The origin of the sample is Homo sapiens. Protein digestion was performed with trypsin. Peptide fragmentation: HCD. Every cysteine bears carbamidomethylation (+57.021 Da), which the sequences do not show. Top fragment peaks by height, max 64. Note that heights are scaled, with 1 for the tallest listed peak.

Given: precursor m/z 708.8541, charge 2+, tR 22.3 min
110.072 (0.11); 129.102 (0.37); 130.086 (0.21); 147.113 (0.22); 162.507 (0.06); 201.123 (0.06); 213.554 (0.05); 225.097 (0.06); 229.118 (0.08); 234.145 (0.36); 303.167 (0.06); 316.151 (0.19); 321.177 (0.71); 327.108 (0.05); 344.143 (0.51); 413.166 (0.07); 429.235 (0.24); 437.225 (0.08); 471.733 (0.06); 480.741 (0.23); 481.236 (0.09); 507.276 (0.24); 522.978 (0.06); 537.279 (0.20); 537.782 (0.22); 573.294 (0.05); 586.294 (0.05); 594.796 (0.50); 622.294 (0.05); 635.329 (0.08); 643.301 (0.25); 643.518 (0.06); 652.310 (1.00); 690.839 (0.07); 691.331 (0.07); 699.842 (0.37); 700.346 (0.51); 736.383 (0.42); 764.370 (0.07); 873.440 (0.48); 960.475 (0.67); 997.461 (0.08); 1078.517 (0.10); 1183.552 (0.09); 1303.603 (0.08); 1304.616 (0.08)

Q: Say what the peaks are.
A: 110.072 = imm(H) | 129.102 = y1-H2O | 130.086 = y1-NH3 | 147.113 = y1 | 201.123 = a2 | 225.097 = internal-SH | 229.118 = b2 | 234.145 = y2 | 303.167 = y3-H2O | 316.151 = a3 | 321.177 = y3 | 344.143 = b3 | 437.225 = y8 2+ | 471.733 = y9-H2O 2+ | 480.741 = y9 2+ | 507.276 = y5 | 537.279 = y10 2+ | 537.782 = y10 2+ isotope | 594.796 = y11 2+ | 635.329 = y6 | 643.301 = y12-H2O 2+ | 652.310 = y12 2+ | 699.842 = precursor-H2O 2+ | 700.346 = precursor-H2O 2+ isotope | 736.383 = y7 | 873.440 = y8 | 960.475 = y9 | 997.461 = b9 | 1078.517 = b10-H2O | 1183.552 = b11 | 1303.603 = y12 | 1304.616 = y12 isotope

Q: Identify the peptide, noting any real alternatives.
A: IN[Deamidated]DISHTQSVSSK
Assignment confidence: 0.99
Close rivals: none found

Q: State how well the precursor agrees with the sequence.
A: Theory gives m/z 708.8519; the error is then +3.1 ppm.

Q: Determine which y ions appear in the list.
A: y1, y2, y3, y5, y6, y7, y8, y9, y10, y11 and y12.